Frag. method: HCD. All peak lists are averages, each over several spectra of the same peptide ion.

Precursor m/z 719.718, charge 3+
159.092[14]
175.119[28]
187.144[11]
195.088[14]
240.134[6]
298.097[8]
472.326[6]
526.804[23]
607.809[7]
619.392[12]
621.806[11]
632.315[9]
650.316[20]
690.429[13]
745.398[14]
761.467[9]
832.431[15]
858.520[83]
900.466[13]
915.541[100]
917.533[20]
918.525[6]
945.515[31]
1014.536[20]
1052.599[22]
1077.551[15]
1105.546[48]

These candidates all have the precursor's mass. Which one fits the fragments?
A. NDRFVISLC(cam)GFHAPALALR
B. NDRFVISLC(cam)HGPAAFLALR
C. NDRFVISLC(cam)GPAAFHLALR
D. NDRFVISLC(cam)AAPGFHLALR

Answer B: NDRFVISLC(cam)HGPAAFLALR.

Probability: 99%
Annotated peaks: 175.119 y1, 195.088 HG internal, 240.134 PAA internal, 298.097 C(cam)H internal, 472.326 y4, 526.804 y10++, 619.392 y5, 621.806 b10++, 632.315 b5, 650.316 b11++, 690.429 y6, 745.398 b6, 761.467 y7, 832.431 b7, 858.520 y8, 915.541 y9, 917.533 a8, 918.525 a8 isotope, 945.515 b8, 1052.599 y10, 1077.551 a9, 1105.546 b9